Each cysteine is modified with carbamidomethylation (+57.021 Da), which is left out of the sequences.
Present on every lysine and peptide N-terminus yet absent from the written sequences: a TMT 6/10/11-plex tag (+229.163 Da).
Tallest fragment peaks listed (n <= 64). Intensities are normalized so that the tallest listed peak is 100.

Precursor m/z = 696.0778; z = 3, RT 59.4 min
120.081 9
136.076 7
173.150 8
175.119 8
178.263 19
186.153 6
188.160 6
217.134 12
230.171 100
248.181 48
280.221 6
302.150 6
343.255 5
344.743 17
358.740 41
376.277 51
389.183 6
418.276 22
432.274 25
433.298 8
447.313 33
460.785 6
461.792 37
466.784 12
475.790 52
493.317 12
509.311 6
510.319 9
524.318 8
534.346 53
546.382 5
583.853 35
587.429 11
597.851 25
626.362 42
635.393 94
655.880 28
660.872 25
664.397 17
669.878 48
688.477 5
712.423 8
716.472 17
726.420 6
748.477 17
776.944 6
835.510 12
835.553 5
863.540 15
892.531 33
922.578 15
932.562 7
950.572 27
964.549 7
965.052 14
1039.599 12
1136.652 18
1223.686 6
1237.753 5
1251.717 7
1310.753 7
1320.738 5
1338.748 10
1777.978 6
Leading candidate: KEFSPFGSITSAK
Assignment confidence: almost certain
Mods: only the fixed ones
Elemental formula: C88[13C]12H159N18[15N]3O26
Intensity explained: 70%
Bond coverage: 12 of 12
Fragment annotation: y(1) 376.277 | y(2) 447.313 | y(3) 534.346 | y(4) 635.393 | y(5) 748.477 | y(6) 835.510 | y(7) 892.531 | y(8) 1039.599 | y(9) 1136.652 | y(10) 1223.686 | b(1) 587.429 | b(2) 716.472 | b(2)++ 358.740 | b(3) 863.540 | b(3)++ 432.274 | b(4) 950.572 | b(4)++ 475.790 | b(5)++ 524.318 | b(6)++ 597.851 | b(7) 1251.717 | b(7)++ 626.362 | b(8) 1338.748 | b(8)++ 669.878 | b(9)++ 726.420 | b(10)++ 776.944 | b(4)-H2O 932.562 | b(4)-H2O++ 466.784 | b(8)-H2O 1320.738 | b(8)-H2O++ 660.872 | a(2) 688.477 | a(3) 835.553 | a(4) 922.578 | a(8) 1310.753 | internal PFG 302.150 | internal SPFG 389.183 | imm F 120.081 | cleaved tag 230.171

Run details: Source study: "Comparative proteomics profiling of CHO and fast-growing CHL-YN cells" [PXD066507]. Origin (species): Cricetulus griseus. Proteins were proteolysed with trypsin. Fragmentation by HCD; spectra measured on Orbitrap Fusion Lumos.